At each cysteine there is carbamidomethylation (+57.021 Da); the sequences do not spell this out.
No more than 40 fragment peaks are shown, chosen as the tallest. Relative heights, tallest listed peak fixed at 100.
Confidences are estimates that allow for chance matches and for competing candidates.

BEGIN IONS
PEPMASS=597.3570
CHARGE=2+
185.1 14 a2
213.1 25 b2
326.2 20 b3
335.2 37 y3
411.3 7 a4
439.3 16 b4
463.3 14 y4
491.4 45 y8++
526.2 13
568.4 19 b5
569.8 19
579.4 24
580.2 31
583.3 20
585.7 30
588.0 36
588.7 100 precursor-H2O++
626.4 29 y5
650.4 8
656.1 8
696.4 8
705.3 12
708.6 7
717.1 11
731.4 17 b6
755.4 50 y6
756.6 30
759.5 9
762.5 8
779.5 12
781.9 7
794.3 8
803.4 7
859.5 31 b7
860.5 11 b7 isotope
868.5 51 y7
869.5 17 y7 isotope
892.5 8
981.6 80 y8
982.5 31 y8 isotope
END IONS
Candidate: IVILEYQPSK(+4)
Estimated confidence: high
Explained intensity: 66%
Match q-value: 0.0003

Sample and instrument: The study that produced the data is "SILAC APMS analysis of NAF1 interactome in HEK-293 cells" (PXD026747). Species: Homo sapiens. Conditions of this sample: strain: Flp-In T-REx 293; material: cells; time: 3 h induction. Enzymatic digestion was performed using trypsin. The instrument was LTQ Orbitrap Elite. The fragment scans are low resolution (about ±0.5 m/z).